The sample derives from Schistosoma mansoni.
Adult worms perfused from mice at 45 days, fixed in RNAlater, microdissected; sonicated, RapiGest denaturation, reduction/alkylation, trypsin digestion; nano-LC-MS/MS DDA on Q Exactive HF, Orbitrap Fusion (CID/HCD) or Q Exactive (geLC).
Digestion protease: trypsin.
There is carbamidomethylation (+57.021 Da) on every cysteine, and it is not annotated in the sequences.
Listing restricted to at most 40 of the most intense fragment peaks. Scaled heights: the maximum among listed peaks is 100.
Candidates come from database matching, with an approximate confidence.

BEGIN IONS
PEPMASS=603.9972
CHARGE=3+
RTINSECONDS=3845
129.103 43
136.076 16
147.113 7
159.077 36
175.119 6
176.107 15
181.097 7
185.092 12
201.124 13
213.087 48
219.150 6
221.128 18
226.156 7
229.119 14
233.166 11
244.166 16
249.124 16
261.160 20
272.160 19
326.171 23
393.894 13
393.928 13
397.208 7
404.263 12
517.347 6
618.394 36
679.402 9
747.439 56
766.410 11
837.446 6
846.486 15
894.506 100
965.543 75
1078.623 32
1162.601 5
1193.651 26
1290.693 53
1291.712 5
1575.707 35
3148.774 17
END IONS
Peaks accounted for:
* 147.11 = y1
* 404.26 = y3
* 517.35 = y4
* 618.39 = y5
* 747.44 = y6
* 894.51 = y7
* 965.54 = y8
* 1078.62 = y9
* 1193.65 = y10
* 1290.69 = y11
* 159.08 = b2
* 272.16 = b3
* 129.10 = y1-H2O
* 244.17 = a3
* 185.09 = internal PD-CO
* 201.12 = internal DL-CO
* 213.09 = internal PD
* 221.13 = internal FT-CO
* 229.12 = internal DL
* 233.17 = internal LF-CO
* 249.12 = internal FT
* 261.16 = internal LF
* 326.17 = internal PDL
* 397.21 = internal PDLA
Potential peptides:
1. TGLFTPDLAFETITRK (99%)
Modifications: none | Precursor error: +1.4 ppm | Matched intensity: 79% | Backbone bonds with an ion: 12 of 15 | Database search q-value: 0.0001 | Measured neutral mass: 1808.970 Da | Residues whose order the peaks leave open: T1-G2, F4-T5, T14-R15